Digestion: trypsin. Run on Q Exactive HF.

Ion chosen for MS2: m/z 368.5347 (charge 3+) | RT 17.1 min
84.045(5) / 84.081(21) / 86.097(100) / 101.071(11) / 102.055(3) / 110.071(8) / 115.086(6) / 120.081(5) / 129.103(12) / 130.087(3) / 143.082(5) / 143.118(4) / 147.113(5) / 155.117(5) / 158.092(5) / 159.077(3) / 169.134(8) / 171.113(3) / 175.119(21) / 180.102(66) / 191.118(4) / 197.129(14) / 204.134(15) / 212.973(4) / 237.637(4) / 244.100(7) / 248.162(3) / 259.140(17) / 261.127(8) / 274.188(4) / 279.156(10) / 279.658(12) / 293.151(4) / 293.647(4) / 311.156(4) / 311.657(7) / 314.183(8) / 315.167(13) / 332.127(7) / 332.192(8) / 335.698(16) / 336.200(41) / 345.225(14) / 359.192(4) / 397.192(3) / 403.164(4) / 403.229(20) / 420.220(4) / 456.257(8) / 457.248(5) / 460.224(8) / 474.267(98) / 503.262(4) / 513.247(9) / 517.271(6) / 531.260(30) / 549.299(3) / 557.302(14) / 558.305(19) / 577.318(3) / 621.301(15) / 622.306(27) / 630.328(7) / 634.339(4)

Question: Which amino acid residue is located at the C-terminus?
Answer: Lysine (K)

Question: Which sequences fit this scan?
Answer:
  KAMEAVAAQGK: confident, 99%

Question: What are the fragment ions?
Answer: y1 (147.11), y2 (204.13), y3 (332.19), y4 (403.23), y5 (474.27), y5^2 (237.64), b4 (460.22), b5 (531.26), b6 (630.33), y1-H2O (129.10), y1-NH3 (130.09), y3-H2O (314.18), y3-NH3 (315.17), b5-H2O (513.25), a5 (503.26), int AME (332.13), int AMEA (403.16), imm E-H2O (84.05), imm K-NH3 (84.08), imm Q (101.07), imm E (102.06)

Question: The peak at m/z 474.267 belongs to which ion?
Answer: m/z 474.267 is y5: the last 5 residues (AAQGK), charge 1+.